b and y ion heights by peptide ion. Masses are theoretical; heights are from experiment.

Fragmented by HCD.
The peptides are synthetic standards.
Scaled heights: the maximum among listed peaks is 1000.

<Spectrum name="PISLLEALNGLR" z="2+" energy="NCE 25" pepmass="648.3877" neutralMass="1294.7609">
<mz>175.1190 211.1441 298.1761 345.2245 411.2602 459.2674 524.3442 572.3515 643.3886 653.3868 724.4240 772.4312 885.5153 998.5993 1085.6313</mz>
<intensity>240 540 346 160 210 299 219 144 309 247 218 667 671 156 1000</intensity>
<assignment>"y1" "b2" "b3" "y3" "b4" "y4" "b5" "y5" "y6" "b6" "b7" "y7" "y8" "y9" "y10"</assignment>
</Spectrum>

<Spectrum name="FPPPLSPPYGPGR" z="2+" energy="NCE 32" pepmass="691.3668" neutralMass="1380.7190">
<mz>175.1190 245.1284 342.1812 372.1954 386.2146 415.7114 520.7798 569.3062 617.8326 639.3501 646.3307 743.3835 830.4155 943.4996 1040.5524 1137.6051</mz>
<intensity>7 190 30 59 7 7 87 802 344 8 28 228 115 57 335 1000</intensity>
<assignment>"y1" "b2" "b3" "y7++" "y4" "y8++" "y10++" "y11++" "y12++" "b6" "y6" "y7" "y8" "y9" "y10" "y11"</assignment>
</Spectrum>

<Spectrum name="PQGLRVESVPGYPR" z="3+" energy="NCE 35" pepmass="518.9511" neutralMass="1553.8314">
<mz>175.1190 226.1186 272.1717 276.6663 283.1401 295.1583 390.7218 396.2242 434.2378 435.2350 483.7720 492.2565 589.3093 636.8566 642.3408 665.3673 688.3777 729.3966 775.4097 780.4363 867.4683 904.4523 966.5367 1003.5208</mz>
<intensity>298 204 118 17 41 592 99 17 236 61 53 337 1000 43 67 948 34 977 82 61 160 32 107 27</intensity>
<assignment>"y1" "b2" "y2" "b5++" "b3" "y5++" "b7++" "b4" "b8++" "y3" "b9++" "y4" "y5" "y11++" "b12++" "y12++" "y6" "y13++" "y7" "b7" "b8" "y8" "b9" "y9"</assignment>
</Spectrum>

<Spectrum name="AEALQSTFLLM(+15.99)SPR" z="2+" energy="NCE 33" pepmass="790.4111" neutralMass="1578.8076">
<mz>175.1190 201.0870 272.1241 272.1717 359.2037 385.2082 506.2391 513.2667 619.3232 732.4073 879.4757 980.5234 1067.5554 1195.6140</mz>
<intensity>174 649 1000 102 215 157 135 42 261 240 278 201 516 296</intensity>
<assignment>"y1" "b2" "b3" "y2" "y3" "b4" "y4" "b5" "y5" "y6" "y7" "y8" "y9" "y10"</assignment>
</Spectrum>

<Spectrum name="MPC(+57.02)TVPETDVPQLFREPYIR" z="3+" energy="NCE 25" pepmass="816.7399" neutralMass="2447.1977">
<mz>389.1312 490.1789 589.2473 709.4012 817.4385 930.4861 980.0204 980.5312 1030.5442 1110.5596 1137.5503</mz>
<intensity>11 16 49 34 1000 316 33 17 28 32 8</intensity>
<assignment>"b3" "b4" "b5" "y11++" "y13++" "y15++" "y16++" "y7" "y17++" "y18++" "b19++"</assignment>
</Spectrum>

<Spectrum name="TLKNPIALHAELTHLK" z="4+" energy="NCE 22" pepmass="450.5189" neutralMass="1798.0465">
<mz>147.1128 215.1390 260.1969 277.6685 316.8469 334.2105 343.2340 354.5416 369.7291 378.2206 397.2558 406.2372 448.2662 457.2769 474.7667 486.2805 494.8005 498.3035 513.9596 528.9789 531.3087 554.3297 566.8273 594.8404 611.3875 623.3693 651.3824 667.4138 671.8957 728.9172 738.4509 740.4301 811.4672 948.5261</mz>
<intensity>13 27 9 55 4 41 9 3 3 8 3 11 86 102 90 2 3 8 2 137 45 127 1000 7 7 22 3 2 23 11 2 14 29 6</intensity>
<assignment>"y1" "b2" "y2" "b5++" "y8+++" "b6++" "b3" "y9+++" "b7++" "y10+++" "y3" "y7++" "y12+++" "b4" "y8++" "y13+++" "b9++" "y4" "b14+++" "y14+++" "y9++" "b5" "y10++" "b11++" "y5" "y11++" "b12++" "b6" "y12++" "y13++" "b7" "y6" "y7" "y8"</assignment>
</Spectrum>

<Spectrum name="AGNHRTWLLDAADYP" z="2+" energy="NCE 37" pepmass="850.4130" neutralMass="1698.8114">
<mz>116.0706 243.1088 279.1339 380.1677 412.2015 468.7436 525.2856 536.2688 582.7991 618.3176 637.3165 711.3497 823.3958 936.4799 1049.5640 1164.5908 1421.6920</mz>
<intensity>515 94 209 55 325 460 147 97 1000 300 113 111 164 267 87 364 398</intensity>
<assignment>"y1" "b3" "y2" "b4" "b7++" "b8++" "b9++" "b5" "b10++" "b11++" "b6" "b13++" "b7" "b8" "b9" "b10" "b13"</assignment>
</Spectrum>

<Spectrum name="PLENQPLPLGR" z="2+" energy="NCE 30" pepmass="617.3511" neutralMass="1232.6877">
<mz>175.1190 211.1441 232.1404 326.7107 340.1867 345.2245 442.2773 454.2296 555.3613 568.8248 582.2882 652.4141 679.3409 780.4727 792.4250 894.5156 1002.5618 1023.5582 1136.6422</mz>
<intensity>48 366 72 12 213 23 403 151 49 31 239 1000 25 119 38 229 15 324 92</intensity>
<assignment>"y1" "b2" "y2" "y6++" "b3" "y3" "y4" "b4" "y5" "y10++" "b5" "y6" "b6" "y7" "b7" "y8" "b9" "y9" "y10"</assignment>
</Spectrum>

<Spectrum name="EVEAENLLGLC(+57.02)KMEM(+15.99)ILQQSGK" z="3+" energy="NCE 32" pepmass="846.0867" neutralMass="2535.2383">
<mz>147.1128 204.1343 229.1183 291.1663 358.1609 419.2249 547.2834 654.8361 660.3675 773.4516 785.3676 791.3935 819.9042 876.4463 920.4870 932.9883 1049.5295 1468.6957</mz>
<intensity>555 311 754 726 611 542 656 328 902 312 266 304 1000 867 305 440 497 273</intensity>
<assignment>"y1" "y2" "b2" "y3" "b3" "y4" "y5" "y11++" "y6" "y7" "b7" "y13++" "y14++" "y15++" "y8" "y16++" "y9" "y12"</assignment>
</Spectrum>

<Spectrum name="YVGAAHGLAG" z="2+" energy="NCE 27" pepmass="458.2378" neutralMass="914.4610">
<mz>147.0764 263.1390 263.1426 317.1819 320.1605 327.1719 328.6612 376.7061 385.2032 391.1976 420.7218 454.2408 525.2780 596.3151 599.2936 653.3365 656.3151 752.4050 769.3992 840.4363</mz>
<intensity>62 281 281 6 30 4 12 19 14 5 14 81 46 29 6 1000 15 127 50 7</intensity>
<assignment>"y2" "b2" "y6++" "y4" "b3" "y8++" "b7++" "y9++" "b8++" "b4" "b9++" "y5" "y6" "y7" "b6" "y8" "b7" "y9" "b8" "b9"</assignment>
</Spectrum>